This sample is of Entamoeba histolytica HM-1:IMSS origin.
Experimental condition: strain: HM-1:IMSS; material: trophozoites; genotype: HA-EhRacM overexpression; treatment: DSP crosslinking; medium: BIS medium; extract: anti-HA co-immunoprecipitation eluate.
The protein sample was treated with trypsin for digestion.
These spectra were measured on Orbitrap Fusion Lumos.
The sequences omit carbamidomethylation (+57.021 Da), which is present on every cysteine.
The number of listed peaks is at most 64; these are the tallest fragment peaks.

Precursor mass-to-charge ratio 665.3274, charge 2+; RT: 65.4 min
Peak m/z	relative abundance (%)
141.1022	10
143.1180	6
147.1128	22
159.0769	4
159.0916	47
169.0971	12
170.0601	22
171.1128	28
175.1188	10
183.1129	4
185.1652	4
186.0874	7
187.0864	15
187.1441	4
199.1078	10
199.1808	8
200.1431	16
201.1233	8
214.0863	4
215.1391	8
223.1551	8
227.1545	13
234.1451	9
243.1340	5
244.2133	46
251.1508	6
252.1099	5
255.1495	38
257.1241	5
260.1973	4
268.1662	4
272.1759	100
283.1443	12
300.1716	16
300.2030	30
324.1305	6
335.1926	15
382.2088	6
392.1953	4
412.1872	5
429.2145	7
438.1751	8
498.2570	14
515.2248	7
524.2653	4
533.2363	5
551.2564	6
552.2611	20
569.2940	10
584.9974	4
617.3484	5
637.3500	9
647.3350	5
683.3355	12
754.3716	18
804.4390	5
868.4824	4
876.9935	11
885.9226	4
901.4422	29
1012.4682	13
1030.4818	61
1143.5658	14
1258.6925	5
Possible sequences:
- WIEFANAYTSK (secure)
Elemental formula: C63H88N14O18
Precursor error: +0.1 ppm
Bonds covered: 10 of 10
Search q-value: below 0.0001
Fragment annotation: 147.11: y(1) | 234.15: y(2) | 335.19: y(3) | 498.26: y(4) | 569.29: y(5) | 683.34: y(6) | 754.37: y(7) | 901.44: y(8) | 1030.48: y(9) | 1143.57: y(10) | 300.17: b(2) | 429.21: b(3) | 552.26: y(5)-NH3 | 1012.47: y(9)-H2O | 272.18: a(2) | 186.09: internal AN | 215.14: internal IE-CO | 243.13: internal IE | 257.12: internal ANA | 159.09: imm W